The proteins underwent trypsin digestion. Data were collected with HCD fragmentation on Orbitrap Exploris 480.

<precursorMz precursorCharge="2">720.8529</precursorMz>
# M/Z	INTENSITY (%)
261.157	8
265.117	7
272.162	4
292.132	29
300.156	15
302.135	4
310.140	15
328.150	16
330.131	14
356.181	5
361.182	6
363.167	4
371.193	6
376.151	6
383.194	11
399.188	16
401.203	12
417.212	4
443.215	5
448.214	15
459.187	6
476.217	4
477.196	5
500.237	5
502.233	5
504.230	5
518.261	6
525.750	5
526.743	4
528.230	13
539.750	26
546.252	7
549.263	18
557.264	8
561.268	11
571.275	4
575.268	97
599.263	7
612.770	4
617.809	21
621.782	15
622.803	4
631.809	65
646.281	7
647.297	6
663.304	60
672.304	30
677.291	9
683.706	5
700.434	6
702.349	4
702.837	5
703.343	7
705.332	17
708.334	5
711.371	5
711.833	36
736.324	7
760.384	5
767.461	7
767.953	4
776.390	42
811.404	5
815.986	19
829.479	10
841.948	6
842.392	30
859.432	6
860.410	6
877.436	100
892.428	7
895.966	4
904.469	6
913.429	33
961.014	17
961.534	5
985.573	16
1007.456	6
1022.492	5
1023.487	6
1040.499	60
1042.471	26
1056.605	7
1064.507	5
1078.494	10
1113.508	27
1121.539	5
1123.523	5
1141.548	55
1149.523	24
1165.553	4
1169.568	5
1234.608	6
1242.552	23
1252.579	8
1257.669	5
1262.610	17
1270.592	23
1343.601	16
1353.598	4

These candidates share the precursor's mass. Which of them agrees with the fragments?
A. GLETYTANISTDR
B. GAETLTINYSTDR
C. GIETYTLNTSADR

(C)
b and y ions matched: 8 for A, 0 for B and 12 for C.

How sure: 0.99
Matched peaks: 877.436 [y8], 663.304 [y6], 1040.499 [y9], 1141.548 [y10], 776.390 [y7], 1270.592 [y11], 549.263 [y5], 448.214 [y4], 300.156 [b3], 401.203 [b4], 383.194 [b4-H2O], 1252.579 [y11-H2O], 546.252 [b5-H2O], 646.281 [y6-NH3], 859.432 [y8-H2O], 860.410 [y8-NH3], 647.297 [b6-H2O], 361.182 [y3], 1023.487 [y9-H2O+i], 1022.492 [y9-H2O], 760.384 [b7-H2O], 272.162 [a3], 571.275 [y10²⁺]